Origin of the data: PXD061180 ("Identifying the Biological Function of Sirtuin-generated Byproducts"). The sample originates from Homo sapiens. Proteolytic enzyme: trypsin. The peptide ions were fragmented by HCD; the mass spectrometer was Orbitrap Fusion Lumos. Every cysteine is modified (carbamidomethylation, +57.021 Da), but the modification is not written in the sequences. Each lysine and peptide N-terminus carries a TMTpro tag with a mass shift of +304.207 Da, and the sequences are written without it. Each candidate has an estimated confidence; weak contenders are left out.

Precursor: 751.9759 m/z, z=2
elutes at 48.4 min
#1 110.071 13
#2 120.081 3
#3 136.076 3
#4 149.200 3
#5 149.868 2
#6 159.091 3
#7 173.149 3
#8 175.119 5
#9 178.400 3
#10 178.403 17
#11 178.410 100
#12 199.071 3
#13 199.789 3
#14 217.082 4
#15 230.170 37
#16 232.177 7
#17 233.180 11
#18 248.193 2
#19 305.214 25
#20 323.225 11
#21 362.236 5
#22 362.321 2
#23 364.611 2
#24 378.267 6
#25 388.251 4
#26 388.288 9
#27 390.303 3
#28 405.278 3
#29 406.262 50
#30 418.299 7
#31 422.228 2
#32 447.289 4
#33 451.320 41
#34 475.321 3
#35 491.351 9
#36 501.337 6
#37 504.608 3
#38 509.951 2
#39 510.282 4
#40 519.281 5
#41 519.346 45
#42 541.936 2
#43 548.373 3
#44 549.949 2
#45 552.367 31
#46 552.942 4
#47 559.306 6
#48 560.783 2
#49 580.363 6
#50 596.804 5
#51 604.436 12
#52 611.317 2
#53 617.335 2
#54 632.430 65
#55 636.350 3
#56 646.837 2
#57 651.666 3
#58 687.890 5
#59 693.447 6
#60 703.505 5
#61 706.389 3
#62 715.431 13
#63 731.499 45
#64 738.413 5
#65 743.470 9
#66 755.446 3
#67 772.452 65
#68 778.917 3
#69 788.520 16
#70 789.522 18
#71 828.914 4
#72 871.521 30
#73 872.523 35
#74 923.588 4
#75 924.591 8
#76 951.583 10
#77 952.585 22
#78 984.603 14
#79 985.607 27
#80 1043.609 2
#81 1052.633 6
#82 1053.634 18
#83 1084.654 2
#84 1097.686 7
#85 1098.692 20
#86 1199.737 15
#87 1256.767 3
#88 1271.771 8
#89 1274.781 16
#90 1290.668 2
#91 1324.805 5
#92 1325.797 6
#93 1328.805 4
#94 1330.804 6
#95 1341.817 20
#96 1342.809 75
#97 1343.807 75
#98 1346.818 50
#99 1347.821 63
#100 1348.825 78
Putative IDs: {"TLLVGYTK": "99%"}
Modified residues: only the fixed ones; Elemental formula: C58[13C]14H121N11[15N]4O18; Calculated monoisotopic mass: 1501.9365 Da; Precursor mass error: +0.5 ppm; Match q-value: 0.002; Source protein: Vitamin D-binding protein (GC, Q3MHN5); Protein positions: 173-180; Organism: Bos taurus; Neutral mass: 1501.937 Da; Termini: one end was not made by the enzyme
Fragment matches: 136.076 -> Imm-Y; 305.214 -> cleaved tag; 378.267 -> a(1); 406.262 -> b(1); 451.320 -> y(1); 491.351 -> a(2); 501.337 -> b(2)-H2O; 519.346 -> b(2); 552.367 -> y(2); 604.436 -> a(3); 632.430 -> b(3); 703.505 -> a(4); 715.431 -> y(3); 731.499 -> b(4); 772.452 -> y(4); 788.520 -> b(5); 871.521 -> y(5); 923.588 -> a(6); 951.583 -> b(6); 984.603 -> y(6); 1052.633 -> b(7); 1097.686 -> y(7)